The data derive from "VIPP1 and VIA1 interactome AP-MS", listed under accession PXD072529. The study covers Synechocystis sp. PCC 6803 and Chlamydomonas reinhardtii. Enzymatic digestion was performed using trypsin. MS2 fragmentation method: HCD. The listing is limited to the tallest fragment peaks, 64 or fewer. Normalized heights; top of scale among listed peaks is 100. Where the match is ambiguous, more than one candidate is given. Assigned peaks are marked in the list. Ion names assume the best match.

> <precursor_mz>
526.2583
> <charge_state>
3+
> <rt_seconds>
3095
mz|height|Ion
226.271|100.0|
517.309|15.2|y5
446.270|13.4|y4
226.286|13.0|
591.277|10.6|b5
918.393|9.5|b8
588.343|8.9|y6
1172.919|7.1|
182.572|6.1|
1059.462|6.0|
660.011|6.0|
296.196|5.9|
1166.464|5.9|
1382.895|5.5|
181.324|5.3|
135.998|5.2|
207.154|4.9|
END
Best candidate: KDSM[+15.9949]LPDDAAATLGR [90%]
Modified residues: oxidation on M4
Calculated mass: 1575.7563 Da
Matched intensity: 25%
Protein: 3-hydroxybutyryl-CoA dehydrogenase (CHLRE_12g534350v5, A0A2K3D509)
Species: Chlamydomonas reinhardtii
Order not fixed by the main ion series: K1-L5, P6-D8, T12-R15